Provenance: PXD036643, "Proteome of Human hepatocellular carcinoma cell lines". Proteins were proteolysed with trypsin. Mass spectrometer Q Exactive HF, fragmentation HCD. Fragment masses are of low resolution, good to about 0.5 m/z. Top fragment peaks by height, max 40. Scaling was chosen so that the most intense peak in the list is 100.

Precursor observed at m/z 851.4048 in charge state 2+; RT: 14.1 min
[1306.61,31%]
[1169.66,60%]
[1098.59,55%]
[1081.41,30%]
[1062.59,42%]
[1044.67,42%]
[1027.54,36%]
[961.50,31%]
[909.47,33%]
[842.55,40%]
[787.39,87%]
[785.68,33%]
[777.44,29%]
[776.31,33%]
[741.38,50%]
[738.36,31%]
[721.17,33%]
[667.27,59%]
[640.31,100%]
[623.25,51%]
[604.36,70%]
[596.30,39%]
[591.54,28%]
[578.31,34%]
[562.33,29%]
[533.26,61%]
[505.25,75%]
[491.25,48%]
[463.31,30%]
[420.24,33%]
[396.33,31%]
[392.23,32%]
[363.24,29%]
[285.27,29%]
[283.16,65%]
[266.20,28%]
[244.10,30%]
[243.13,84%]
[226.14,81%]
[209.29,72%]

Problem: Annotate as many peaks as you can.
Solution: 640.31 y7, 741.38 y8 +T, 1027.54 y11 +TNA, 1098.59 y12 +A, 1169.66 y13 +A, 1306.61 y14 +H, 396.33 b4, 533.26 b5 +H, 604.36 b6 +A, 776.31 b8 +AT, 961.50 b10 +NA, 1062.59 b11 +T, 243.13 y3-H2O, 1081.41 y12-NH3, 591.54 b12-H2O^2, 842.55 precursor-H2O^2

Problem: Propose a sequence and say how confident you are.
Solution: IGPQHAATNATHAGNQGG
Estimated confidence: confident
Could also be: -

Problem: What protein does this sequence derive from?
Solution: Ras-related protein Rab-2A (RAB2A, P61019), residues 187 to 204.